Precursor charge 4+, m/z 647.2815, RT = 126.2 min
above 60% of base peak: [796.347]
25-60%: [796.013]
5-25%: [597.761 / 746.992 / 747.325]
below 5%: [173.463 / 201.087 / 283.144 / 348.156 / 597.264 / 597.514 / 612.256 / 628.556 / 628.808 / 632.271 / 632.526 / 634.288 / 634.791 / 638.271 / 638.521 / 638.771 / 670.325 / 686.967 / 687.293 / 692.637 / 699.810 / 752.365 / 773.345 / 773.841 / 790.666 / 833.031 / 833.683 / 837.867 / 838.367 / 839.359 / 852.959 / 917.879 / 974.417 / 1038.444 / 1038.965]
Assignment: AEFYQIC[Carbamidomethyl]EFMYEREHQYDK, probability 99%
Elemental formula: C116H160N28O36S2
Calculated monoisotopic mass: 2585.0991 Da
Precursor error: -0.9 ppm
Matched intensity: 85%
Bonds covered: 9 of 18
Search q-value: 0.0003
Protein: Vacuolar protein sorting-associated protein 8 homolog (Vps8, Q0P5W1)
Measured neutral mass: 2585.097 Da
Annotation: y9^2 (634.29), y10^2 (699.81), y11^2 (773.35), y12^2 (837.87), y13^2 (917.88), y13^3 (612.26), y14^2 (974.42), y15^2 (1038.44), y15^3 (692.64), y16^3 (746.99), y17^3 (796.01), y17^4 (597.26), b2 (201.09), b3 (348.16), b6 (752.37), y17^4 iso1 (597.51), y17^4 iso2 (597.76), y9^2 iso1 (634.79), y16^3 iso1 (747.33), y11^2 iso1 (773.84), y17^3 iso1 (796.35), y12^2 iso1 (838.37)

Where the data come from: The sample was sourced from Mus musculus. Experimental condition: run type: fraction series; strain: C57BL/6; material: hippocampus; extract: synaptosome fraction; treatment: DSSO cross-linking; fraction: SCX fraction 19. Digested with trypsin. Spectra were acquired by CID fragmentation; the instrument was LTQ Orbitrap Elite.